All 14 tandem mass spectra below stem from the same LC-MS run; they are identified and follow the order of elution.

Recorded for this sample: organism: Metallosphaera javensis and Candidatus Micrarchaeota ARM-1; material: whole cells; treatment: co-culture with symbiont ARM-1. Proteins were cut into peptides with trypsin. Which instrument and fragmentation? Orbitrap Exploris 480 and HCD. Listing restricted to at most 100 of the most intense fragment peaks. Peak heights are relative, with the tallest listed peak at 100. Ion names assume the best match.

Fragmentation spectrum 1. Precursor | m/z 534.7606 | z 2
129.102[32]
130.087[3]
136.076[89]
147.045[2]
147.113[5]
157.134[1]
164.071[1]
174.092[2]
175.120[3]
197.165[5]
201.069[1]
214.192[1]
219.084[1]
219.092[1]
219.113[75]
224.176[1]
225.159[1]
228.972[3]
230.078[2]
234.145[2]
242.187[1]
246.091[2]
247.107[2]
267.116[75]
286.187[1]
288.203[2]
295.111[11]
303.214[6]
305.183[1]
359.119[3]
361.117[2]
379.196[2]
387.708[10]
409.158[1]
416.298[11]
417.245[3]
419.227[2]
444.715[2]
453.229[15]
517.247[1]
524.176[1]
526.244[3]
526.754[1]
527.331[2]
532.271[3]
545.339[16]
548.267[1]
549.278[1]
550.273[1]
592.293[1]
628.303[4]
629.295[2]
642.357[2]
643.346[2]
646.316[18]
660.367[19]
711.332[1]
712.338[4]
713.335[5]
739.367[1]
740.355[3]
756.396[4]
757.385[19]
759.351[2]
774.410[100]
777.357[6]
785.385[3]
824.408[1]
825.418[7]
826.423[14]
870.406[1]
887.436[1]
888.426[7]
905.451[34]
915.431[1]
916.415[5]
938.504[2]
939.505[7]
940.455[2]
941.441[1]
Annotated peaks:
129.102,y1-H2O
130.087,y1-NH3
136.076,immonium Y
147.113,y1
230.078,ND internal
246.091,MN internal
267.116,a2
286.187,y2-NH3
295.111,b2
303.214,y2
359.119,NDE internal
361.117,MND internal
379.196,y6-NH3^2
387.708,y6^2
409.158,b3
416.298,y3
444.715,y7-NH3^2
453.229,y7^2
524.176,b4
526.244,prec-NH3^2
527.331,y4-H2O
545.339,y4
642.357,y5-H2O
643.346,y5-NH3
660.367,y5
756.396,y6-H2O
757.385,y6-NH3
774.410,y6
887.436,y7-H2O
888.426,y7-NH3
905.451,y7
First choice: YMNDEIRK
How sure: secure

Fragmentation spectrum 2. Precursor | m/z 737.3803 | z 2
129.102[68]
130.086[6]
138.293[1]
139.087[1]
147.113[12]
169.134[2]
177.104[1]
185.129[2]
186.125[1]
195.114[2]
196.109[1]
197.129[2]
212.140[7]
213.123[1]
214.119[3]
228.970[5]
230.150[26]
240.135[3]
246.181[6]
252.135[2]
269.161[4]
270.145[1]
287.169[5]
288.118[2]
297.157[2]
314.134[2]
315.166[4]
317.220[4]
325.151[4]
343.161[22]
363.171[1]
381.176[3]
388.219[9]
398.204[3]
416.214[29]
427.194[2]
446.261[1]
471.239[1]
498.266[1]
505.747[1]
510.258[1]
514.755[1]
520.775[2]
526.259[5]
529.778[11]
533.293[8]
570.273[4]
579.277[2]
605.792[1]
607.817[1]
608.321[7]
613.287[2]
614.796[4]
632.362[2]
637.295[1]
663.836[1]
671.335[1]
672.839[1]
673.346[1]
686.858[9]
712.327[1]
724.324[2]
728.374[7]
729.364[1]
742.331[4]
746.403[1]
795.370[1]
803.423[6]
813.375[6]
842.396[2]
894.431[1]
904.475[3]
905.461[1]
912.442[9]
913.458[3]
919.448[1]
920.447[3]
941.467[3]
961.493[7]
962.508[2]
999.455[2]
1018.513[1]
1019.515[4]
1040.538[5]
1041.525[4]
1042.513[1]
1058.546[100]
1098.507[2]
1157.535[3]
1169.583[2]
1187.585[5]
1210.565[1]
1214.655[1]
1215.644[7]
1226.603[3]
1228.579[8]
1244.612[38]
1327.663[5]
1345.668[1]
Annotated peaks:
129.102,y1-H2O
130.086,y1-NH3
147.113,y1
186.125,KG internal
212.140,b2-H2O
213.123,b2-NH3
214.119,NV internal
230.150,b2
246.181,y2
269.161,b3-H2O
270.145,b3-NH3
287.169,b3
288.118,SEA internal
297.157,KGE-H2O internal
315.166,KGE internal
317.220,y3
388.219,a4
398.204,b4-H2O
416.214,b4
427.194,PGTGN internal
446.261,y4
471.239,b10^2
505.747,b11-H2O^2
514.755,b11^2
520.775,y11-H2O^2
526.259,PGTGNV internal
529.778,y11^2
533.293,y5
570.273,b12-H2O^2
579.277,b12^2
605.792,b13-H2O^2
614.796,b13^2
632.362,y6
671.335,b7
686.858,y14^2
728.374,prec-H2O^2
746.403,y7
803.423,y8
842.396,b9
904.475,y9
941.467,b10
961.493,y10
1040.538,y11-H2O
1041.525,y11-NH3
1058.546,y11
1157.535,b12
1169.583,y12-H2O
1187.585,y12
1210.565,b13-H2O
1226.603,y13-H2O
1228.579,b13
1244.612,y13
1327.663,b14
First choice: TKGEPGTGNVSEAVK
How sure: secure

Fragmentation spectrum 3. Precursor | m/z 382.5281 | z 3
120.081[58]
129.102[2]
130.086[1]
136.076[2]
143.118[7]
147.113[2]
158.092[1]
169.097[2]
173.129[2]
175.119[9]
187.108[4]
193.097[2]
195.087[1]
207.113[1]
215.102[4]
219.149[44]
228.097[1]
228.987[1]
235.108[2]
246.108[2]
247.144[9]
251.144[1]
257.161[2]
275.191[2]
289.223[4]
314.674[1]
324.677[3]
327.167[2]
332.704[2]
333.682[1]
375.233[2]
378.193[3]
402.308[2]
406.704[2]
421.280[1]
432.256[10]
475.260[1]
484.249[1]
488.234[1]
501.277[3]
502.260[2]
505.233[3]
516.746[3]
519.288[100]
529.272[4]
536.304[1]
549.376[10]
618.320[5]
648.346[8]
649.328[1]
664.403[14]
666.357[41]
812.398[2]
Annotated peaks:
136.076,immonium Y
143.118,a2
158.092,y1-NH3
175.119,y1
378.193,b7^2
406.704,y7^2
488.234,y8^2
505.233,y4
516.746,y9^2
618.320,y5
812.398,y7
First choice: LGYGHLNSER
How sure: probable

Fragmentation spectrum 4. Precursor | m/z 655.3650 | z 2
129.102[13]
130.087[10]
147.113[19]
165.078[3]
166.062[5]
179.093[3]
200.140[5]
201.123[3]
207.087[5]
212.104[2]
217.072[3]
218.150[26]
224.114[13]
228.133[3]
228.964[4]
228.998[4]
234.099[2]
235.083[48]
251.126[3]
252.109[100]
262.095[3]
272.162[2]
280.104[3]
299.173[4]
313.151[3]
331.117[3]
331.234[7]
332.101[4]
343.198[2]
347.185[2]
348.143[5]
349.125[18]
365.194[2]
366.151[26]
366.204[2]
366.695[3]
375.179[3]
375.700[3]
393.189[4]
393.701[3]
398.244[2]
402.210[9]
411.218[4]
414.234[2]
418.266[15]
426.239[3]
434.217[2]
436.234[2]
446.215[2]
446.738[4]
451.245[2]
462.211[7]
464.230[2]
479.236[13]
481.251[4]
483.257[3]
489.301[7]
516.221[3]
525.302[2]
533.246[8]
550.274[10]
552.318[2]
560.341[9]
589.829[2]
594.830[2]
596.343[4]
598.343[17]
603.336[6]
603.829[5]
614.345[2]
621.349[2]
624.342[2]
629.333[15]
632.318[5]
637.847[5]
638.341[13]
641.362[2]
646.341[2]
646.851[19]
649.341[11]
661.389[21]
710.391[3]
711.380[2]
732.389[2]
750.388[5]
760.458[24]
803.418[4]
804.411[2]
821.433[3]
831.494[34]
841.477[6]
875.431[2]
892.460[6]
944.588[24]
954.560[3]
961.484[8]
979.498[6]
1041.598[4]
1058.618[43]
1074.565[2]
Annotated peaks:
129.102,y1-H2O
130.087,y1-NH3
147.113,y1
200.140,y2-H2O
201.123,y2-NH3
218.150,y2
224.114,a2
228.133,NL internal
234.099,b2-H2O
235.083,b2-NH3
252.109,b2
272.162,y6-NH3^2
299.173,NLA internal
331.234,y3
343.198,AVTA internal
348.143,b3-H2O
349.125,b3-NH3
365.194,HNL internal
366.151,b3
366.695,b7-H2O^2
375.700,b7^2
402.210,b8-H2O^2
411.218,b8^2
418.266,y4
446.738,b9^2
451.245,a4
462.211,b4-NH3
479.236,b4
481.251,b10-H2O^2
489.301,y5
533.246,b5-NH3
550.274,b5
560.341,y6
589.829,y12-NH3^2
598.343,y12^2
621.349,a6
632.318,b6-NH3
646.851,prec-NH3^2
649.341,b6
661.389,y7
750.388,b7
760.458,y8
803.418,b8-H2O
821.433,b8
831.494,y9
875.431,b9-NH3
892.460,b9
944.588,y10
961.484,b10-H2O
979.498,b10
1041.598,y11-NH3
1058.618,y11
1074.565,b11-H2O
First choice: NHNLAVTAASLAK
How sure: secure

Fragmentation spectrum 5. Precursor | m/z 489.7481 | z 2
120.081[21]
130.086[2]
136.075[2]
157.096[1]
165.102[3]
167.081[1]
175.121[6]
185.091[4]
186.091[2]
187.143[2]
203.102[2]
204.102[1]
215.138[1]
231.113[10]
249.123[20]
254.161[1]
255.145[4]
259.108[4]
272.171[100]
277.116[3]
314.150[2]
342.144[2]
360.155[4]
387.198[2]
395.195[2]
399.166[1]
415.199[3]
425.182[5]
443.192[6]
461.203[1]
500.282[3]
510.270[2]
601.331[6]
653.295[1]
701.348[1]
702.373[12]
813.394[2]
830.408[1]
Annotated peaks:
120.081,immonium F
175.121,y1
185.091,TT-H2O internal
187.143,TI-CO internal
203.102,TT internal
215.138,TI internal
249.123,a2
254.161,y2-H2O
255.145,y2-NH3
259.108,b2-H2O
272.171,y2
277.116,b2
360.155,b3-H2O
387.198,y3
461.203,b4-H2O
500.282,y4
601.331,y5
702.373,y6
First choice: EFTTIDPR
How sure: secure

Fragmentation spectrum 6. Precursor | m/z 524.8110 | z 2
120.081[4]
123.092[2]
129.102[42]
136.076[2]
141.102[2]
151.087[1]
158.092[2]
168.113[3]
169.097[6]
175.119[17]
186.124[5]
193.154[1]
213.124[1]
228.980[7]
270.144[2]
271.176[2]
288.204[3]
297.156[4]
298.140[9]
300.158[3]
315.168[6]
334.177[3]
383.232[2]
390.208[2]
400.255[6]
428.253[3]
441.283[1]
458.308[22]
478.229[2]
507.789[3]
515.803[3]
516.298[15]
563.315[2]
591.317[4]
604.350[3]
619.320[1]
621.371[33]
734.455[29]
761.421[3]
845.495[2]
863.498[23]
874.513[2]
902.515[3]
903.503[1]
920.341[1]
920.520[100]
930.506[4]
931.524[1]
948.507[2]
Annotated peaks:
136.076,immonium Y
158.092,y1-NH3
168.113,b2-H2O
169.097,b2-NH3
175.119,y1
186.124,b2
271.176,y2-NH3
288.204,y2
297.156,b3-H2O
298.140,b3-NH3
300.158,GEL internal
315.168,b3
334.177,LYG internal
400.255,a4
428.253,b4
441.283,y4-NH3
458.308,y4
515.803,prec-H2O^2
516.298,prec-NH3^2
591.317,b5
604.350,y5-NH3
621.371,y5
734.455,y6
761.421,b7
845.495,y7-H2O
863.498,y7
874.513,b8
902.515,y8-H2O
903.503,y8-NH3
920.520,y8
First choice: KGELYGLLR
How sure: secure

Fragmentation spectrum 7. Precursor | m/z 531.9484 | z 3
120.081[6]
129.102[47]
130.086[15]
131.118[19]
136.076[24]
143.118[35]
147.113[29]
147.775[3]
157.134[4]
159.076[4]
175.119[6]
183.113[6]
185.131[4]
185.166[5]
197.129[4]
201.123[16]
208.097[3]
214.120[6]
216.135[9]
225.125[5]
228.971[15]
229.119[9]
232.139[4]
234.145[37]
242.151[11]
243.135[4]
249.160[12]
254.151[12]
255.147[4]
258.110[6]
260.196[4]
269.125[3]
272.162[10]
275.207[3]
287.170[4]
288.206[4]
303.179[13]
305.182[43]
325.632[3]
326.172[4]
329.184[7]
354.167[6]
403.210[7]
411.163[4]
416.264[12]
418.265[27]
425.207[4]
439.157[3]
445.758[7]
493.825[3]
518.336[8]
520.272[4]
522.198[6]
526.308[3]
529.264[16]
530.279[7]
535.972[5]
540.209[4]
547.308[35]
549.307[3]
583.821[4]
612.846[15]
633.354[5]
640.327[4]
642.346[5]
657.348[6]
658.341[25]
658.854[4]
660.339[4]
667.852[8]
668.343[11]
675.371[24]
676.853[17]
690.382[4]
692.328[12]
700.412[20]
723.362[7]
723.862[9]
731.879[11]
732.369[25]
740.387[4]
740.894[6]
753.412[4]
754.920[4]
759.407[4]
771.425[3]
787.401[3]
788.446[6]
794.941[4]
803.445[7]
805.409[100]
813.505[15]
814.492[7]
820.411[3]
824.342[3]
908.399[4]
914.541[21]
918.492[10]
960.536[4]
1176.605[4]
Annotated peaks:
175.119,y1
225.125,b2-NH3
232.139,y2
242.151,b2
303.179,y3
416.264,y4
526.308,y10^2
583.821,y11^2
667.852,y13-H2O^2
668.343,y13-NH3^2
676.853,y13^2
700.412,y7
731.879,y14-H2O^2
732.369,y14-NH3^2
813.505,y8
914.541,y9
First choice: IQGEDHTLGNLIAGR
How sure: secure

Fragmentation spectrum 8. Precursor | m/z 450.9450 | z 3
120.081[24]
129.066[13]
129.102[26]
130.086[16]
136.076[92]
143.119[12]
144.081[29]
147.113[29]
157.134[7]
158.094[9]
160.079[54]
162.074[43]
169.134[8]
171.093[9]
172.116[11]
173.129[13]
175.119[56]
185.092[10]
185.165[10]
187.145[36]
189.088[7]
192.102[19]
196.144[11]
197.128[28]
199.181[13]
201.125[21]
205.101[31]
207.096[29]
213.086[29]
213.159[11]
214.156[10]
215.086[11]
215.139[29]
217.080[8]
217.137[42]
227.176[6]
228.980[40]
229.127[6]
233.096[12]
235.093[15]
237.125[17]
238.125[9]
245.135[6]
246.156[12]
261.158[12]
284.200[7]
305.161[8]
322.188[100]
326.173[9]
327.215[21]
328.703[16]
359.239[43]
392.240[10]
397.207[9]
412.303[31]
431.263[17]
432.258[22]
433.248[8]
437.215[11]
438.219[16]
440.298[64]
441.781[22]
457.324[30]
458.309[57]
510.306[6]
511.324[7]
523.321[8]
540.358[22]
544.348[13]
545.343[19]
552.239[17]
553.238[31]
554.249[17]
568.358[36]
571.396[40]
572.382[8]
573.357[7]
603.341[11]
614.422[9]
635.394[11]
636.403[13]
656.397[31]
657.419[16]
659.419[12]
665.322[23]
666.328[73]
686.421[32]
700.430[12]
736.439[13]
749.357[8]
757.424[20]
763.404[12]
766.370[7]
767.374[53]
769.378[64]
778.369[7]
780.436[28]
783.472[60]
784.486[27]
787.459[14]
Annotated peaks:
158.094,y1-NH3
175.119,y1
229.127,y2-NH3
246.156,y2
326.173,PDI internal
327.215,b3
359.239,y3
392.240,y7^2
412.303,a4
440.298,b4
458.309,y4
540.358,a5
568.358,b5
571.396,y5
686.421,y6
763.404,b7-NH3
780.436,b7
783.472,y7
First choice: RIGIQPDIVIAR
How sure: secure

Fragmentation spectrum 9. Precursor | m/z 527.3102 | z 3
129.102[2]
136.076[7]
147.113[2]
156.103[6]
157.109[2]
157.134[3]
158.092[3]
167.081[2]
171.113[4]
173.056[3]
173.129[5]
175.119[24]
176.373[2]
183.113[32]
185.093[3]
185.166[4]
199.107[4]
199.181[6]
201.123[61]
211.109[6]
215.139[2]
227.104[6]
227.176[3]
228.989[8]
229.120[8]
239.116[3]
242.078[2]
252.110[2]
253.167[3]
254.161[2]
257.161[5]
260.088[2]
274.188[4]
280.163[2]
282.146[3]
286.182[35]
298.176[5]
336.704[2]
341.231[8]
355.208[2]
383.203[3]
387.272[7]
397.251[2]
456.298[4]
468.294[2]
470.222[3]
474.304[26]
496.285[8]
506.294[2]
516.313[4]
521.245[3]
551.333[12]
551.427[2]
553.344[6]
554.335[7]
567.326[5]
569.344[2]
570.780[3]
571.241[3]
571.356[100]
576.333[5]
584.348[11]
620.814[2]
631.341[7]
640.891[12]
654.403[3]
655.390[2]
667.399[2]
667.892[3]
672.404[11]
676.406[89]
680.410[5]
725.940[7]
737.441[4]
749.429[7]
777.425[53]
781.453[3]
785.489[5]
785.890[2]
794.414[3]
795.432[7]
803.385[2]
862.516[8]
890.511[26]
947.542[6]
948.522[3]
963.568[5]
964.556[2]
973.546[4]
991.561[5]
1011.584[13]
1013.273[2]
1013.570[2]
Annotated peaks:
157.109,y1-H2O
158.092,y1-NH3
167.081,PS-H2O internal
171.113,VA internal
175.119,y1
185.093,PS internal
199.107,TP internal
201.123,a2
211.109,b2-H2O
215.139,IT internal
227.104,PE internal
229.120,b2
254.161,RP internal
257.161,y2-NH3
274.188,y2
280.163,PSI-H2O internal
282.146,b3-H2O
286.182,y5^2
298.176,PSI internal
336.704,y6^2
341.231,ALR internal
383.203,RPE internal
387.272,y3
474.304,y4
496.285,b9-H2O^2
506.294,y9^2
551.333,b5-H2O
553.344,y5-H2O
554.335,y5-NH3
569.344,b5
571.356,y5
584.348,y10^2
640.891,y11^2
667.399,y12-H2O^2
667.892,y12-NH3^2
672.404,y6
676.406,y12^2
725.940,y13^2
777.425,b7-H2O
785.489,y7
795.432,b7
890.511,b8-H2O
991.561,b9-H2O
1011.584,y9
First choice: EVALRPEITPSIVR
How sure: secure

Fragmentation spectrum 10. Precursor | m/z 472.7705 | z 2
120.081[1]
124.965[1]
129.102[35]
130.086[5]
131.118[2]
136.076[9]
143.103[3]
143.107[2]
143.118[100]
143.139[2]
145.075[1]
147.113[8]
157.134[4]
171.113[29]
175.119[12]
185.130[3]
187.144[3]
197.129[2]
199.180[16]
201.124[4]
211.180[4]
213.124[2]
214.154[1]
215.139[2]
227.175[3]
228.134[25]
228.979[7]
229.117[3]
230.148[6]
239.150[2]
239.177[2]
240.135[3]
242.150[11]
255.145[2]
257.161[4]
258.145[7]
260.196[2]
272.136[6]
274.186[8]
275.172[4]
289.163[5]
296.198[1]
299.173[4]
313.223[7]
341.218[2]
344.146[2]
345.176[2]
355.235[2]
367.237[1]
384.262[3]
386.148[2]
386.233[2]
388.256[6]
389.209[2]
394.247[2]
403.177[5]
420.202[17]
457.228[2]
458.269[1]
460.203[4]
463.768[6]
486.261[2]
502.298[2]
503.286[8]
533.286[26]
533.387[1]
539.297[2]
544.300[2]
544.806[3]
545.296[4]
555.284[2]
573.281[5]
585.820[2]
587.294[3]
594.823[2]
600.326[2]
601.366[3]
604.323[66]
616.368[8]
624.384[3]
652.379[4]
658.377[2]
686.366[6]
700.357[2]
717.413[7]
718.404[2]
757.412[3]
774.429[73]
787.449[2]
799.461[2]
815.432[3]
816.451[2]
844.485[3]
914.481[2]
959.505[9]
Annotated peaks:
143.118,a2
157.134,LA-CO internal
171.113,b2
175.119,y1
185.130,LA internal
228.134,b3
242.150,GLA internal
272.136,y2-NH3
289.163,y2
313.223,a4
341.218,b4
355.235,IGLA internal
394.247,b5-H2O
403.177,y3-NH3
420.202,y3
463.768,prec-H2O^2
533.286,y4
587.294,y5-NH3
604.323,y5
717.413,y6
774.429,y7
First choice: GIGLAIMNR
How sure: secure
Apparently also in the isolation window: VRPEGLYVLDVR, charge 3, m/z 472.60; its peaks: y2 274.186, y4 502.298, b5 539.297, y5 601.366, b6 652.379

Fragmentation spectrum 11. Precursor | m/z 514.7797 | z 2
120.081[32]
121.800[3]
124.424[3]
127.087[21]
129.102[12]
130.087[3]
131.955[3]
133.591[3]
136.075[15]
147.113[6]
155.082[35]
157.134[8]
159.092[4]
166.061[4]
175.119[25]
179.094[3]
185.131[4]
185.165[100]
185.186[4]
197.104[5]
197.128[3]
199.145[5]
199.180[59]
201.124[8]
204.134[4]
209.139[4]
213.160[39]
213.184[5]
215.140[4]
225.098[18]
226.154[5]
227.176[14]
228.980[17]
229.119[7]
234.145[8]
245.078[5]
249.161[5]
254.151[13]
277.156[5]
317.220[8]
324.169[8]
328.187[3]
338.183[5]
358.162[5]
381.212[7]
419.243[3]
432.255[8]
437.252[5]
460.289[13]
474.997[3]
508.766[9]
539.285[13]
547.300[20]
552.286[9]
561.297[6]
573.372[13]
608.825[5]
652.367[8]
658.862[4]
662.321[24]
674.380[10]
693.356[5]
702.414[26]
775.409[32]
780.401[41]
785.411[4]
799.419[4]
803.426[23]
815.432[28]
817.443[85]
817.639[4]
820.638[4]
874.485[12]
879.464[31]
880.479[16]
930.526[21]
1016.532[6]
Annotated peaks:
127.087,a2
155.082,b2
159.092,immonium W
175.119,y1
226.154,a3
254.151,b3
547.300,y4
662.321,y5
775.409,y6
874.485,y7
First choice: GPVIDWVSR
How sure: probable
Apparently also in the isolation window: LIVLSHVSFNTGVR, charge 3, m/z 514.63; its peaks: b2 227.176, y4 432.255, y7 780.401, y8 879.464, y9 1016.532

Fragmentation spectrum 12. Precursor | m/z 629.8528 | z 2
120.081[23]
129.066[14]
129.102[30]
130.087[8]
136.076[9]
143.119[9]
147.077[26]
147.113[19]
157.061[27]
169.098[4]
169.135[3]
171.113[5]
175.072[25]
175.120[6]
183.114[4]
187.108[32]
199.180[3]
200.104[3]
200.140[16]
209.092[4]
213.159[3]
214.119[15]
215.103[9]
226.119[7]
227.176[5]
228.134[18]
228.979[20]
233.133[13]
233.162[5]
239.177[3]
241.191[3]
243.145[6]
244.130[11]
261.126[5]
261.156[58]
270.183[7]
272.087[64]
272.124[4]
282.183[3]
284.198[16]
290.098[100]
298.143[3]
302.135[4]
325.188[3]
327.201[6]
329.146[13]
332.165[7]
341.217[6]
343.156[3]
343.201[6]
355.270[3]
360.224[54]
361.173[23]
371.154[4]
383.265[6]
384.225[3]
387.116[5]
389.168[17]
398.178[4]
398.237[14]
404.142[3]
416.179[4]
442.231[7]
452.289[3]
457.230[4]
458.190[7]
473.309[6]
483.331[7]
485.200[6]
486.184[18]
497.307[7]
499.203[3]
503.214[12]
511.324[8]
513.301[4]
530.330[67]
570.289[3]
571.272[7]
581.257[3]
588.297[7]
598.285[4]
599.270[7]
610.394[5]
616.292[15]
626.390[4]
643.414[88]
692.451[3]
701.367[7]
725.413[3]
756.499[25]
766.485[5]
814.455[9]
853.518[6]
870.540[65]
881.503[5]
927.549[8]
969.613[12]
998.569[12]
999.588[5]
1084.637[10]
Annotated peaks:
120.081,immonium F
175.120,y1
233.133,a2
261.126,b2
332.165,b3
570.289,y4-H2O
571.272,y4-NH3
588.297,y4
701.367,y5
814.455,y6
927.549,y7
998.569,y8
First choice: M[Oxidation]IAILLEHFR
How sure: probable

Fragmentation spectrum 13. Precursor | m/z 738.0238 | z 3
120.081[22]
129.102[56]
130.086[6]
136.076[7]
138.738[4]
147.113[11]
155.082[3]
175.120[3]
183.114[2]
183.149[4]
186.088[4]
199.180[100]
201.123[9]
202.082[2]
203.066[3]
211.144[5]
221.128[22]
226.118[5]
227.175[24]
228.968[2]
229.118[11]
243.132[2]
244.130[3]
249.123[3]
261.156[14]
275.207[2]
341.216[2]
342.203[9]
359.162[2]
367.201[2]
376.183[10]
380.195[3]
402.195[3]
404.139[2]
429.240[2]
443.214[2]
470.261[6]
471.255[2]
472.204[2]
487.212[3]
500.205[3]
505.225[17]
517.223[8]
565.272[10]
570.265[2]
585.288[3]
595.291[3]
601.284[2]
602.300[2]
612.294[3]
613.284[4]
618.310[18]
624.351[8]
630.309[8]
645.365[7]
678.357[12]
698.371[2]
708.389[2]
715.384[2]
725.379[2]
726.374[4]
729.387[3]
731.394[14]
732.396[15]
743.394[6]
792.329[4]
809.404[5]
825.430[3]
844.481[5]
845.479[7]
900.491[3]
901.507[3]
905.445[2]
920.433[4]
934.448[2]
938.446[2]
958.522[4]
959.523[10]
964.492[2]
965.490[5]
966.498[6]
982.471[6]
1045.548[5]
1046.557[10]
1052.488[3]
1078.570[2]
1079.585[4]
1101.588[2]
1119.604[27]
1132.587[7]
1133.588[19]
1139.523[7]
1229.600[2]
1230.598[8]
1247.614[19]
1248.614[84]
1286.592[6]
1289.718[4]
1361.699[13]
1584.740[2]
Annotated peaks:
120.081,immonium F
129.102,y1-H2O
130.086,y1-NH3
147.113,y1
221.128,a2
249.123,b2
275.207,y2
570.265,y9^2
809.404,y6
905.445,y16^2
920.433,y7-H2O
938.446,y7
982.471,y18^2
1052.488,y8
1139.523,y9
1286.592,y10
1584.740,y14
First choice: TFPGPQGGAIFSNEEEEFKK
How sure: probable

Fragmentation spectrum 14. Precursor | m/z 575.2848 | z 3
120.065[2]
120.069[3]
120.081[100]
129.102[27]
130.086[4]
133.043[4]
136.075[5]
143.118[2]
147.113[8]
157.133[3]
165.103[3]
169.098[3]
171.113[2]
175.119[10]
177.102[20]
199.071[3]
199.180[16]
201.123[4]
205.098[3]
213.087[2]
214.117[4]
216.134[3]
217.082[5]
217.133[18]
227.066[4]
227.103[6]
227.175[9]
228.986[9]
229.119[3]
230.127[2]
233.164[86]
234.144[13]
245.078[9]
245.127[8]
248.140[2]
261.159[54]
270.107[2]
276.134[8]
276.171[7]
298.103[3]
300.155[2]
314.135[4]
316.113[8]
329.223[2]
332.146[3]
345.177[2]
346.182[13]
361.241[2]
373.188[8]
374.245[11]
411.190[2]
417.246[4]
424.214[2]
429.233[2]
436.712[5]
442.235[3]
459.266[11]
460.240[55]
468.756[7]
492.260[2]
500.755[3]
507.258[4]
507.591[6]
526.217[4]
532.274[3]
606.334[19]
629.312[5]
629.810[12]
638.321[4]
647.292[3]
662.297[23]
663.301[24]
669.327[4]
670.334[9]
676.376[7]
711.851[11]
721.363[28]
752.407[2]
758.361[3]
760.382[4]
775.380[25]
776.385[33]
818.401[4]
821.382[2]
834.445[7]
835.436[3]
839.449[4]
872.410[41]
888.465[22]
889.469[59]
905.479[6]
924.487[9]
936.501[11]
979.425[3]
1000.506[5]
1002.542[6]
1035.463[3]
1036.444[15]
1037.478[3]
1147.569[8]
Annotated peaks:
120.081,immonium F
175.119,y1
177.102,a2
205.098,b2
373.188,PFQ internal
417.246,y3
436.712,y7^2
500.755,y8^2
507.258,y12^3
507.591,y12^3 isotope
532.274,y4
629.312,y10-H2O^2
629.810,y10-NH3^2
638.321,y10^2
647.292,y5
711.851,y11^2
760.382,y12^2
775.380,b13^2
872.410,y7
1000.506,y8
1147.569,y9
First choice: GFPFQFKPQDDLER
How sure: secure